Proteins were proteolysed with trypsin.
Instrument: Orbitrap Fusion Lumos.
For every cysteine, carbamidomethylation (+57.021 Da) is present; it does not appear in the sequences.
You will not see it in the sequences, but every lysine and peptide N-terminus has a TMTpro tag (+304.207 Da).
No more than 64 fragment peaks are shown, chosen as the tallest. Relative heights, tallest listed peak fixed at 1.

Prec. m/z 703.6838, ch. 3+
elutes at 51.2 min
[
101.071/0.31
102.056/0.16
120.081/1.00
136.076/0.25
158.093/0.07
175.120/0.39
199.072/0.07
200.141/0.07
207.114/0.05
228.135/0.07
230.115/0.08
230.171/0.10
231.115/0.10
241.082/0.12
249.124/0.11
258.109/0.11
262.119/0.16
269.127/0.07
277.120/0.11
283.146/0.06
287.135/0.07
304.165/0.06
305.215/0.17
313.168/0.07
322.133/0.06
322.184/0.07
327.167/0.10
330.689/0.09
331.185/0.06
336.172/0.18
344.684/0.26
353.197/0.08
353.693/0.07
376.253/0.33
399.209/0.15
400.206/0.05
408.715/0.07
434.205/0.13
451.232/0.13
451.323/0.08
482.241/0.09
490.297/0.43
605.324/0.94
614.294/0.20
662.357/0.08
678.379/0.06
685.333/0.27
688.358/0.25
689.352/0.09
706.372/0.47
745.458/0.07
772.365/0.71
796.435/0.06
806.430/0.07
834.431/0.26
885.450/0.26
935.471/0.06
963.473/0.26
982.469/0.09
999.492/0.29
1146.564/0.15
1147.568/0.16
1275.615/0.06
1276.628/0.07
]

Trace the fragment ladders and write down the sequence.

The precursor at m/z 703.6838 with charge 3+ has a neutral mass of 2108.030 Da.

y series, read from the C-terminus, beginning at water plus a proton (19.018):
y1 175.120: +156.102 = R
y2 304.165: +129.045 = E
y3 451.232: +147.067 = F
y4 614.294: +163.062 = Y
y5 685.333: +71.039 = A
y6 772.365: +87.032 = S
y7 885.450: +113.085 = L/I
y8 999.492: +114.042 = N
y9 1146.564: +147.072 = F
y10 1275.615: +129.051 = E
From the end of the y ladder to the whole peptide (MH+): 833.42 = unidentified residues

Reading from the N-terminal end, the b series starts at a proton (1.007):
b1 376.253: +375.246 = A with the terminal +304.21
b2 490.297: +114.044 = N
b3 605.324: +115.027 = D
b4 706.372: +101.048 = T
b5 834.431: +128.059 = Q
b6 963.473: +129.042 = E

For the matched peptide, ANDTQEFNLSAYFER, the calculated mass is 2108.014 Da. The ladders do not distinguish L from I.

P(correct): 0.99
Peak identities:
| m/z | ion |
|---|---|
| 101.071 | imm. Q |
| 102.056 | imm. E |
| 120.081 | imm. F |
| 136.076 | imm. Y |
| 158.093 | y1-NH3 |
| 175.120 | y1 |
| 200.141 | int NL-CO |
| 228.135 | int NL |
| 230.115 | int TQ |
| 249.124 | int EF-CO |
| 258.109 | int QE |
| 262.119 | int FN |
| 277.120 | int EF |
| 287.135 | y2-NH3 |
| 304.165 | y2 |
| 305.215 | whole tag |
| 376.253 | b1 |
| 434.205 | y3-NH3 |
| 451.232 | y3 |
| 490.297 | b2 |
| 605.324 | b3 |
| 614.294 | y4 |
| 678.379 | a4 |
| 685.333 | y5 |
| 688.358 | b4-H2O |
| 689.352 | b4-NH3 |
| 706.372 | b4 |
| 772.365 | y6 |
| 834.431 | b5 |
| 885.450 | y7 |
| 963.473 | b6 |
| 982.469 | y8-NH3 |
| 999.492 | y8 |
| 1146.564 | y9 |
| 1147.568 | y9 isotope |
| 1275.615 | y10 |
| 1276.628 | y10 isotope |